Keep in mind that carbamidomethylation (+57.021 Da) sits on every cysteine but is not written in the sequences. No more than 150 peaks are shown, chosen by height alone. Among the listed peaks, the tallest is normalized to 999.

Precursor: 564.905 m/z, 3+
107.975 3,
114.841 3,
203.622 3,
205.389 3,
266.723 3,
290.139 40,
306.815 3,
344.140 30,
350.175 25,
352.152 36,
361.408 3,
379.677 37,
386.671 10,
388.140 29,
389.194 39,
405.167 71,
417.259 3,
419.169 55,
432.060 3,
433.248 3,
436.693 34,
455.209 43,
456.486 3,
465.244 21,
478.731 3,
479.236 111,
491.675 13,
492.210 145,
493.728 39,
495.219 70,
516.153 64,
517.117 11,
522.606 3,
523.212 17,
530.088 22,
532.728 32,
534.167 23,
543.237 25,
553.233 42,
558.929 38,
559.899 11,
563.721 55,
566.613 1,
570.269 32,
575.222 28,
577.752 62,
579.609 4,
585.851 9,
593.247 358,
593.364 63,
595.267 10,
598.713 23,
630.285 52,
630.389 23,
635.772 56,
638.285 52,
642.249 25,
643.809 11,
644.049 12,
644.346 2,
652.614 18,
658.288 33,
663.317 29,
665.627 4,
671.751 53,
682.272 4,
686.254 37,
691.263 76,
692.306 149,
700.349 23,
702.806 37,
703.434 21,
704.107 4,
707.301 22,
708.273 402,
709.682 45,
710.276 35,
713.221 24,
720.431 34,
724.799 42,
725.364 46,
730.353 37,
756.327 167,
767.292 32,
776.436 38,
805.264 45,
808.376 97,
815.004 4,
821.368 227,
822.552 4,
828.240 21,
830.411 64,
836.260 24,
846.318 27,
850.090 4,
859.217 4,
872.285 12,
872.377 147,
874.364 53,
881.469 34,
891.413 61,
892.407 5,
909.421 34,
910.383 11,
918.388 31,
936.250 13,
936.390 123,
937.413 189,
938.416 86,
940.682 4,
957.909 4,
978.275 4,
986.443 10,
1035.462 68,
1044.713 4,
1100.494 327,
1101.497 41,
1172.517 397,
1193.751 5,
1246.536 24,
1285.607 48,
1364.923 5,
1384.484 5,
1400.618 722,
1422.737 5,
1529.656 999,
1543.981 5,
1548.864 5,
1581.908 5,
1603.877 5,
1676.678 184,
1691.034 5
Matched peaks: 405.167 is y3 +DDR, 492.210 is y4 +S, 593.247 is y5 +T, 708.273 is y6 +D, 821.368 is y7 +I, 936.390 is y8 +D, 1035.462 is y9 +V, 1172.517 is y10 +H, 1285.607 is y11 +L, 1400.618 is y12 +D, 1529.656 is y13 +E, 658.288 is b5, 872.377 is b7 +VD, 436.693 is b7²⁺, 1100.494 is b9 +ID, 388.140 is y3-NH3, 691.263 is y6-NH3, 918.388 is y8-H2O, 577.752 is y10-H2O²⁺, 692.306 is y12-NH3²⁺, 756.327 is y13-H2O²⁺, 635.772 is b11-H2O²⁺, 630.285 is a5, 465.244 is int DLHV, 495.219 is int EDLH, 1101.497 is b9 isotope
Proposed sequence: YEDLHVDIDTSDDR - 90%
PTMs: none | Molecular formula: C70H105N19O30 | Bond coverage: 11 of 13 | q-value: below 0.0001 | Organism: Periconia digitata | Precursor neutral mass: 1691.693 Da | Order not fixed by the main ion series: D12-R14

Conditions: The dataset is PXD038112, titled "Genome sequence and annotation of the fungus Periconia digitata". The sample originates from Periconia digitata. Sample conditions: strain: Y3 (CNCM I-4278); material: mycelium. Proteolysis was carried out with trypsin. Analysis was carried out on timsTOF Pro.